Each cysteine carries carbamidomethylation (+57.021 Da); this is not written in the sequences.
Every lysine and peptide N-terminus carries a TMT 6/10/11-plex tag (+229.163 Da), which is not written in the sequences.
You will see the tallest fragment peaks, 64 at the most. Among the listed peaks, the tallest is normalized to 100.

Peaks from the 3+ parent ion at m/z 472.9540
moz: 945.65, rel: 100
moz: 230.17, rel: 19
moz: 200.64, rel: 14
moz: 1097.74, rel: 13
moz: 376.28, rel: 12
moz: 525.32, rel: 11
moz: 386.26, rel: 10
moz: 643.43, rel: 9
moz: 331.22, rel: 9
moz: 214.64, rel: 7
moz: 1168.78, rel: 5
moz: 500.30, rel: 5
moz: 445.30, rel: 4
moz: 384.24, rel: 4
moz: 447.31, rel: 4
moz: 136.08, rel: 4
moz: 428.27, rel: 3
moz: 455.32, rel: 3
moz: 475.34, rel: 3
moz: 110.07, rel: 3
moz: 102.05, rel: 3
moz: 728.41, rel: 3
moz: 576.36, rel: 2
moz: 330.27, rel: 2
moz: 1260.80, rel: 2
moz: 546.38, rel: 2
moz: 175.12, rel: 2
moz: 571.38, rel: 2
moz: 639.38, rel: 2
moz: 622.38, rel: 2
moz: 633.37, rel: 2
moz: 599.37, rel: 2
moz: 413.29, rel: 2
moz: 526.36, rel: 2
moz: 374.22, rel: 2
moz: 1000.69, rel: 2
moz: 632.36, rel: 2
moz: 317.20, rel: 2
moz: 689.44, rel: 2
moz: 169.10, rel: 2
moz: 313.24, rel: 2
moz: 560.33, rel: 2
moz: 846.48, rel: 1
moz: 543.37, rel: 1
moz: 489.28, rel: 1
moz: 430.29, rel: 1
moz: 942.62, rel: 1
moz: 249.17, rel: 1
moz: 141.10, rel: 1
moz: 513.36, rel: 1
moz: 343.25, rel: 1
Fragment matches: y1 (376.28); y2 (447.31); y3 (576.36); y4 (689.44); b1 (343.25); b3 (599.37); b4 (728.41); y2-NH3 (430.29); a3 (571.38); imm E (102.05); tag ion (230.17)
Sequences that fit:
- IQQEIEAK: 0.90
Formula: C57[13C]8H111N13[15N]2O19
Calculated monoisotopic mass: 1415.8390 Da
Precursor mass error: +0.8 ppm
Matched intensity: 17%
Backbone bonds with an ion: 6 of 7
Order not shown by the fragments: none

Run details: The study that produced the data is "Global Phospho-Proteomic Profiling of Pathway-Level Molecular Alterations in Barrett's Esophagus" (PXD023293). Organism(s): Homo sapiens. Sample details: material: esophageal biopsy; multiplexed: Barrett's esophagus, paired adjacent normal and non-Barrett's control biopsies. Digestion was done with trypsin. Source instrument: Q Exactive HF-X. Where isotope peaks gave a fragment's charge, it was converted to its singly charged m/z.